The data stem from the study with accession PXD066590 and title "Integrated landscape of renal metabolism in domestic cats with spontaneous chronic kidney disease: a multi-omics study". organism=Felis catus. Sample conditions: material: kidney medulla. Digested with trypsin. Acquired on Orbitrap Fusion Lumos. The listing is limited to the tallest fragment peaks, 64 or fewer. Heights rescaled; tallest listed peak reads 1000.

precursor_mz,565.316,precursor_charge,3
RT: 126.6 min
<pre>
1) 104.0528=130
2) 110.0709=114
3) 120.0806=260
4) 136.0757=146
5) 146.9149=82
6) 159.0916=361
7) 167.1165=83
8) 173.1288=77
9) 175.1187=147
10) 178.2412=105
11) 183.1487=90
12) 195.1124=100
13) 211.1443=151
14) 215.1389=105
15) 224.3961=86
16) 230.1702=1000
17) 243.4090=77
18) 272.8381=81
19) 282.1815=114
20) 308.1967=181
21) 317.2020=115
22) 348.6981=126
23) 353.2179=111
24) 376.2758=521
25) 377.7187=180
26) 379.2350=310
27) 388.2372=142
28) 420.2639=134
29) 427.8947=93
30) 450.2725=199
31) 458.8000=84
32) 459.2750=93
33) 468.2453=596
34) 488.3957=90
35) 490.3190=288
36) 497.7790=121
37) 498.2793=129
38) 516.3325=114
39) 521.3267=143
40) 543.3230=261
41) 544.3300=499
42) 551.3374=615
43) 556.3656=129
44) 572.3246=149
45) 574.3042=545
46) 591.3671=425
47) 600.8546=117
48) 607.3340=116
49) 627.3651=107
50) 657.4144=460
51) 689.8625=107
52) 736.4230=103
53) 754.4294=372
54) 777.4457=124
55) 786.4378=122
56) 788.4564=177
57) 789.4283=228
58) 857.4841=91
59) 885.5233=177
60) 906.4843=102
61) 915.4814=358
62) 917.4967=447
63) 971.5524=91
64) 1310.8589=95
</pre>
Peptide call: (tmt)-VSQLMEWTNK(tmt) (confidence 0.98)
Modified residues: a TMT 6/10/11-plex tag on the N-terminus and a TMT 6/10/11-plex tag on K10 | Molecular formula: C70[13C]8H126N16[15N]2O21S | Monoisotopic mass: 1692.9275 Da | Matched intensity: 35% | Bonds covered: 7 of 9 | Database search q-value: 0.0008 | Order not shown by the fragments: V1-Q3
Ion assignments: 376.2758 = y1; 490.3190 = y2; 591.3671 = y3; 777.4457 = y4; 906.4843 = y5; 544.3300 = b3; 657.4144 = b4; 788.4564 = b5; 917.4967 = b6; 516.3325 = a3; 104.0528 = imm M; 159.0916 = imm W; 230.1702 = intact tag